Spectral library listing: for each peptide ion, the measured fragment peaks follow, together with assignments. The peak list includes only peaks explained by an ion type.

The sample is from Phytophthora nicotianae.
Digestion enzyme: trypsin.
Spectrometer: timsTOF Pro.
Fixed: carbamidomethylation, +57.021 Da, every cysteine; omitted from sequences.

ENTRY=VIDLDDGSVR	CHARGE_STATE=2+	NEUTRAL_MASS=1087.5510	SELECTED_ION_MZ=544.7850
# mz	int	Annotation
418.246	57	y4
441.271	15	b4
533.280	48	y5
648.301	256	y6
653.326	12	b6-H2O
761.381	69	y7
858.414	29	y8-H2O
876.408	1000	y8
989.501	75	y9
$$$$
Estimated confidence: firm, 99%

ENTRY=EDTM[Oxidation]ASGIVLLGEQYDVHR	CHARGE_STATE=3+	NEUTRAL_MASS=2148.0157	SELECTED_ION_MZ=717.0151
# mz	int	Annotation
328.115	48	b3-H2O
329.181	53	internal ASGI
411.251	74	y3
475.152	317	b4-H2O
502.242	51	y8++
526.273	82	y4
546.189	91	b5-H2O
633.222	59	b6-H2O
635.657	115	y17+++
689.339	252	y5
690.240	100	b7-H2O
708.253	65	b7
711.339	75	precursor-NH3+++
800.379	50	y6-NH3
803.330	122	b8-H2O
817.399	331	y6
821.337	150	b8
856.412	60	b9-CH4SO
902.452	347	y16++
920.402	127	b9
946.443	246	y7
969.496	46	b10-CH4SO
986.435	131	y8-NH3
1003.463	1000	y8
1033.479	70	b10
1116.552	632	y9
1229.621	283	y10
1328.705	204	y11
1498.802	210	y13
1585.834	566	y14
1656.874	516	y15
1904.949	71	y17
$$$$
Estimated confidence: firm, 99%

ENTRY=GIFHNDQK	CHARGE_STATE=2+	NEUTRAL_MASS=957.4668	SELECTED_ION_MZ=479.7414
# mz	int	Annotation
258.149	86	y2-NH3
275.170	123	y2
386.173	65	y6-NH3++
504.243	72	y4
552.258	45	b5-NH3
569.280	38	b5
623.298	39	y5-H2O
641.308	417	y5
667.284	66	b6-NH3
770.359	31	y6-H2O
771.349	57	y6-NH3
788.376	1000	y6
795.341	42	b7-NH3
812.364	198	b7
901.438	116	y7
$$$$
Estimated confidence: firm, 99%